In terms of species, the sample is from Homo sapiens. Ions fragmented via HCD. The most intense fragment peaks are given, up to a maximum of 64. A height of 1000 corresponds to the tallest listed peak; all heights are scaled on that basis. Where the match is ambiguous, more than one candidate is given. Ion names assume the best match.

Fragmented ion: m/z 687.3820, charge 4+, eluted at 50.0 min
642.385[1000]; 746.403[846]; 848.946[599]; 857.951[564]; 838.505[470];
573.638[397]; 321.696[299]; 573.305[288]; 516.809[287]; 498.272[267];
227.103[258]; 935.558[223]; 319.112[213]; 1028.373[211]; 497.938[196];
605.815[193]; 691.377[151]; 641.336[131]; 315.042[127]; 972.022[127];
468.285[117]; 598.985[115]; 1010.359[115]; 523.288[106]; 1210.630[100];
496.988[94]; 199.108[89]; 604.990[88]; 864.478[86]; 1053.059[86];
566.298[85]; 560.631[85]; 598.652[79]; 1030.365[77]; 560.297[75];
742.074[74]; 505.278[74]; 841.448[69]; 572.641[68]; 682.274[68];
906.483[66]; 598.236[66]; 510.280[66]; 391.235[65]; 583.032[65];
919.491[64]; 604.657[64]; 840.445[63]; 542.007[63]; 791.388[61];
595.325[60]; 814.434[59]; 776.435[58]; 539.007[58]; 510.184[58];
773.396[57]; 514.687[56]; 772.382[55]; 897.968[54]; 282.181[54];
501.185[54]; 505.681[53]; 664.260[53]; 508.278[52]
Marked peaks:
642.39  y6+
321.70  y6++
838.51  y8+ +PV
935.56  y9+ +P
468.29  y9++
516.81  y10++ +P
864.48  y16++
972.02  y18++ +NT
742.07  y21+++ +PAI
523.29  b6+
691.38  b8+ +PA
814.43  b16++
857.95  b17++ +S
906.48  b18++ +P
1053.06  b21++ +PPV
505.28  b6-H2O+
848.95  b17-H2O++
897.97  b18-NH3++
199.11  internal-PT
282.18  internal-PAI
391.24  internal-PPPV
First choice: LGGPPTPAINTPVHFQSPPPVPGEVLK [0.90]
Theoretical neutral mass: 2745.4854 Da; Mass error: +4.9 ppm; Matched intensity: 46%; Protein: Transcription factor EB (TFEB, P19484); Position in protein: 45-71; Organism: Homo sapiens; Residues whose order the peaks leave open: L1-T6, P7-A8, N10-T11, P12-Q16, P20-V21, P22-K27